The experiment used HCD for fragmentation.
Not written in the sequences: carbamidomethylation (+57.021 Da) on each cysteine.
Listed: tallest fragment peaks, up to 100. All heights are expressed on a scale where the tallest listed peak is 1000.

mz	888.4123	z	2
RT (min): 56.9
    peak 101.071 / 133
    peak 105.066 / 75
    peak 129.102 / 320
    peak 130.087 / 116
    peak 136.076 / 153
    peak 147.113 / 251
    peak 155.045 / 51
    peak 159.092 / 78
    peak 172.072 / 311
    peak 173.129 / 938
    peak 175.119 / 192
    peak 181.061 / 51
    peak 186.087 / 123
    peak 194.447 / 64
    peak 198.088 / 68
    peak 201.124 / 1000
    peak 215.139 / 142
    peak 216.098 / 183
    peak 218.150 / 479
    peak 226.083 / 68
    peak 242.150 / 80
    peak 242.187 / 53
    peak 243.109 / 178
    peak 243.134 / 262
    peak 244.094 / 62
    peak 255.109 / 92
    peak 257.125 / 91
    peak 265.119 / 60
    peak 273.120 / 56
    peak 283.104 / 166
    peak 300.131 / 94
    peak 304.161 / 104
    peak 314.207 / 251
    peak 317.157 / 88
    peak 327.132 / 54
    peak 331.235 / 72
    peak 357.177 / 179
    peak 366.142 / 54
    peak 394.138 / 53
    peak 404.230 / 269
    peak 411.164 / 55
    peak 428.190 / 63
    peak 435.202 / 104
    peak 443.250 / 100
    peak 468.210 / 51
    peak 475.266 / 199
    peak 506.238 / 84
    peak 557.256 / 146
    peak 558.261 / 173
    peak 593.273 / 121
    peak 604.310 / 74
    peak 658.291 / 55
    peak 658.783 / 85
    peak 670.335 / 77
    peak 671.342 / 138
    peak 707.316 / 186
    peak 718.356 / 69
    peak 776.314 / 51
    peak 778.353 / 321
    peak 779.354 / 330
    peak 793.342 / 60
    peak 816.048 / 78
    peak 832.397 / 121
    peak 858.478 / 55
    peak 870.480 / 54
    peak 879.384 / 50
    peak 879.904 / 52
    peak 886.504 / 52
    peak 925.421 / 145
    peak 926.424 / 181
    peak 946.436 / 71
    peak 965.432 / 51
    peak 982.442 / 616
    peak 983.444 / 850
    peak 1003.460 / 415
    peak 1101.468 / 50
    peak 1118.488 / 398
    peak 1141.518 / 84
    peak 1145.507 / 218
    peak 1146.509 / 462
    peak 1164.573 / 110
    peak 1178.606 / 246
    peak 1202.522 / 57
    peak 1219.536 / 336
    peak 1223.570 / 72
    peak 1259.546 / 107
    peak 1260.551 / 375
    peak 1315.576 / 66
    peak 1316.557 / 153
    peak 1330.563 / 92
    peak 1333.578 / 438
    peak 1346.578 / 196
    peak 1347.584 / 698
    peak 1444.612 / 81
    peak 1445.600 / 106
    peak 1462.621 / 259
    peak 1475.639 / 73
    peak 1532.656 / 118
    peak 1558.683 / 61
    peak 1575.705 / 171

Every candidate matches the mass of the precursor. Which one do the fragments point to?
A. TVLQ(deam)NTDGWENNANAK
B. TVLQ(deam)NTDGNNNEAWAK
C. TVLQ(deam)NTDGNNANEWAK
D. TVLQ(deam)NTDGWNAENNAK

Answer: B

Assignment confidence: 99%
What each peak is: 129.10 (y1-H2O), 130.09 (y1-NH3), 147.11 (y1), 159.09 (W immonium), 172.07 (int GN), 173.13 (a2), 198.09 (int NT-H2O), 201.12 (b2), 215.14 (int LQ(deam)-CO), 216.10 (int NT), 218.15 (y2), 243.13 (int LQ(deam)), 244.09 (int Q(deam)N), 314.21 (b3), 357.18 (int LQ(deam)N), 404.23 (y3), 443.25 (b4), 475.27 (y4), 604.31 (y5), 658.29 (y12-H2O++), 658.78 (y12-NH3++), 718.36 (y6), 779.35 (y14-H2O++), 832.40 (y7), 879.90 (parent-NH3++), 926.42 (b9-H2O), 946.44 (y8), 1003.46 (y9), 1101.47 (y10-NH3), 1118.49 (y10), 1219.54 (y11), 1315.58 (y12-H2O), 1316.56 (y12-NH3), 1333.58 (y12), 1444.61 (y13-H2O), 1445.60 (y13-NH3), 1462.62 (y13), 1558.68 (b14), 1575.71 (y14)